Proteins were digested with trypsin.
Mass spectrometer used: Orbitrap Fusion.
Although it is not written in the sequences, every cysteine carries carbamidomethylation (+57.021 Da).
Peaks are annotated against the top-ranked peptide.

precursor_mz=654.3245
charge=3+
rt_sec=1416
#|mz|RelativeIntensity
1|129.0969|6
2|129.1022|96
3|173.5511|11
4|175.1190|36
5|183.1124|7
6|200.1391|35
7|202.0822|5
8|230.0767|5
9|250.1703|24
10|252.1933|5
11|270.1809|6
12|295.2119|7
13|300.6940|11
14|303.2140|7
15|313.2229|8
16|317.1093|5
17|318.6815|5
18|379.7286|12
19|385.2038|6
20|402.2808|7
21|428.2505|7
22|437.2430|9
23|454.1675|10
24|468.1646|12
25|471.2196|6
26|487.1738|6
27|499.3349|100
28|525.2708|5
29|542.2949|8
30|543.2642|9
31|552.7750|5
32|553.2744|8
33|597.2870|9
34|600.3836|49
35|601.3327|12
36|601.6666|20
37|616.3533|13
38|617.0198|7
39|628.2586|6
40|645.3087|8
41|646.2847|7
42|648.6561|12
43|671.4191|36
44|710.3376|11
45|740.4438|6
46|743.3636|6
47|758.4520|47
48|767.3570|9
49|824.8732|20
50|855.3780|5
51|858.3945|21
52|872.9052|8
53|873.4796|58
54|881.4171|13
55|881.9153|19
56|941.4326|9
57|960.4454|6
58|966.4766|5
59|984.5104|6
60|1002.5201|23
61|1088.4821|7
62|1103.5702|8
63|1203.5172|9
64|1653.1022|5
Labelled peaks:
* 175.1190 = y1 +R
* 303.2140 = y2 +K
* 402.2808 = y3 +V
* 499.3349 = y4 +P
* 250.1703 = y4^2
* 600.3836 = y5 +T
* 300.6940 = y5^2
* 671.4191 = y6 +A
* 758.4520 = y7 +S
* 379.7286 = y7^2
* 873.4796 = y8 +D
* 437.2430 = y8^2
* 1002.5201 = y9 +E
* 1103.5702 = y10 +T
* 710.3376 = y13^2 +SND
* 767.3570 = y14^2 +N
* 824.8732 = y15^2 +D
* 881.4171 = y16^2 +L
* 200.1391 = b2 +AK
* 313.2229 = b3 +L
* 428.2505 = b4 +D
* 542.2949 = b5 +N
* 743.3636 = b7 +SN
* 858.3945 = b8 +D
* 1088.4821 = b10 +TE
* 1203.5172 = b11 +D
* 740.4438 = y7-18
* 984.5104 = y9-18
* 872.9052 = y16-17^2
* 183.1124 = b2-17
* 295.2119 = b3-18
* 525.2708 = b5-17
* 941.4326 = b9-18
* 471.2196 = b9-18^2
* 202.0822 = int(NS)
* 230.0767 = int(DN)
* 317.1093 = int(DNS)
* 881.9153 = y16^2 isotope
Candidate: AKLDNSNDTEDSATPVKR
Estimated probability: 99%
Not ruled out: -
Mods: none; Molecular formula: C79H133N25O33; Theoretical neutral mass: 1959.9498 Da; Error: +1.0 ppm; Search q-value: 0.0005